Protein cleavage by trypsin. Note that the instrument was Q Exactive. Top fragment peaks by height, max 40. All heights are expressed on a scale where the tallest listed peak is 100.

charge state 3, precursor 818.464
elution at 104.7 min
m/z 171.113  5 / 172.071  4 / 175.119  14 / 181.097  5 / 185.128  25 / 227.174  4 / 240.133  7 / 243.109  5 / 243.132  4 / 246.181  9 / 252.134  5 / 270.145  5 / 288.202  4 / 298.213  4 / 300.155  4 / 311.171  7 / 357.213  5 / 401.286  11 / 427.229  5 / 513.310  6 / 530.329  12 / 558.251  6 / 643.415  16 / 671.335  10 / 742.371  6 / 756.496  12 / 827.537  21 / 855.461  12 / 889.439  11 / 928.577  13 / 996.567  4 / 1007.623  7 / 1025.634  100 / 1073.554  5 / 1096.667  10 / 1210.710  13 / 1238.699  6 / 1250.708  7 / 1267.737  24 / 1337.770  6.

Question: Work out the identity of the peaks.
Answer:
171.11  internal GI
172.07  internal GN
175.12  y(1)
185.13  b(2)
227.17  internal LL
243.11  internal GNA
243.13  internal LE
252.13  internal APT-H2O
270.15  internal APT
288.20  y(2)
298.21  internal ALL
401.29  y(3)
513.31  b(5)
530.33  y(4)
643.42  y(5)
742.37  b(8)
756.50  y(6)
827.54  y(7)
855.46  b(9)
928.58  y(8)
1007.62  y(9)-H2O
1025.63  y(9)
1073.55  b(11)
1096.67  y(10)
1210.71  y(11)
1250.71  y(12)-NH3
1267.74  y(12)

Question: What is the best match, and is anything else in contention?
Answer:
  AIKEADGGIFAIGNAPTALLELIR (99%)